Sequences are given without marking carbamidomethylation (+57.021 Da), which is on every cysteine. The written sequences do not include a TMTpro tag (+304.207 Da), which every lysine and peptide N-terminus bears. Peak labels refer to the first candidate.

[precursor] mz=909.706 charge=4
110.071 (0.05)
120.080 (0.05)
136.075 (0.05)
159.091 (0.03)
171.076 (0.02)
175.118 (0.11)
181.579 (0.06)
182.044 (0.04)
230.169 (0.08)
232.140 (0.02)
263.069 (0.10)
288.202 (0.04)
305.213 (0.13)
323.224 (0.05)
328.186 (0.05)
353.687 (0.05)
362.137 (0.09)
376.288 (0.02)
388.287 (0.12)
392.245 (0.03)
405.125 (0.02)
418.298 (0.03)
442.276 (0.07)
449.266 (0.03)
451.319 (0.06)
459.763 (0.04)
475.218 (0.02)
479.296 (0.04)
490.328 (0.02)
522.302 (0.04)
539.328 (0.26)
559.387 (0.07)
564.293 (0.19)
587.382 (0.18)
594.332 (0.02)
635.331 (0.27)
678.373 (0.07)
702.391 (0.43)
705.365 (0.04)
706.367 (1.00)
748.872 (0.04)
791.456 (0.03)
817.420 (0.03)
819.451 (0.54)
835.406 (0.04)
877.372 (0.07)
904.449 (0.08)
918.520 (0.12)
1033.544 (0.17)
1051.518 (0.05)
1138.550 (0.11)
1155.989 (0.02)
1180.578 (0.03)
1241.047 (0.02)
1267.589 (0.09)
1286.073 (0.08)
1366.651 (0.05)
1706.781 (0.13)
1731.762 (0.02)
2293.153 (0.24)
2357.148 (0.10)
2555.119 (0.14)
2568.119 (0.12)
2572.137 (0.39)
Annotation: 706.367 b5; 819.451 b6; 702.391 y6; 635.331 b4; 539.328 y5; 2293.153 y18-CH4SO; 564.293 b3; 587.382 int. PGK; 1033.544 b8; 305.213 intact tag; 1706.781 y15-CH4SO; 918.520 b7; 1138.550 y10; 175.118 y1; 263.069 int. DM[Oxidation]; 2357.148 y18; 1267.589 y11; 362.137 int. VDM[Oxidation]; 904.449 y8; 442.276 y4; 877.372 y15-NH3++; 678.373 a5; 1051.518 y9; 136.075 Y immonium; 120.080 F immonium; 1366.651 y12; 328.186 int. IVD; 522.302 y5-NH3; 1180.578 b9; 392.245 b1; 791.456 a6; 817.420 y7; 449.266 b2; 490.328 int. GK; 405.125 int. PM[Oxidation]C; 232.140 y2; 475.218 int. IVDM[Oxidation]
Proposed sequence: SGDAAIVDM[Oxidation]VPGKPM[Oxidation]CVESFSDYPPLGR
How sure: almost certain, 99%
Matched intensity: 75%; Protein match: Elongation factor 1-alpha 1 (Eef1a1, P10126); Residues: 396-423

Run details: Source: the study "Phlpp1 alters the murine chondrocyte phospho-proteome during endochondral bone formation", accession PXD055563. Origin (species): Mus musculus. The sample: material: chondrocytes; extract: total protein (unenriched); fraction: 11. Proteins were cut into peptides with trypsin. The peptides were measured on Orbitrap Fusion Lumos.